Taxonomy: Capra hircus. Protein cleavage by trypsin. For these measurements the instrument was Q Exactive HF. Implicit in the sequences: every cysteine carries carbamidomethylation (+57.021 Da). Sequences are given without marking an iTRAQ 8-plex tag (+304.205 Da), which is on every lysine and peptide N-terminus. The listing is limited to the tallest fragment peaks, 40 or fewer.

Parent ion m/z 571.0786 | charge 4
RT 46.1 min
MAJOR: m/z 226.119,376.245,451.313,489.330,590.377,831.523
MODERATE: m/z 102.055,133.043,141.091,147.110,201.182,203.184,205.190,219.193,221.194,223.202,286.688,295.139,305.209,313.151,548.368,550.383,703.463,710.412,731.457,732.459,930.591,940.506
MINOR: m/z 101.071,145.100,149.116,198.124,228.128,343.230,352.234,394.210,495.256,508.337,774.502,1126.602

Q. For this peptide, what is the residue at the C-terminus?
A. K = lysine.

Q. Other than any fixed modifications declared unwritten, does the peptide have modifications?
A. No modifications to list.

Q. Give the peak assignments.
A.
101.071 imm Q
102.055 imm E
133.043 imm C(cam)
198.124 int. PQ-CO
226.119 int. PQ
295.139 int. PQS-H2O
305.209 whole tag
313.151 int. PQS
376.245 b1
451.313 y1
489.330 b2
550.383 y2
590.377 b3
703.463 b4
710.412 y3
774.502 b5
831.523 b6
930.591 b7
940.506 y5
1126.602 y7

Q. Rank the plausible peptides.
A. AITIAGVPQSVTECVK
Assignment confidence: confident, 99%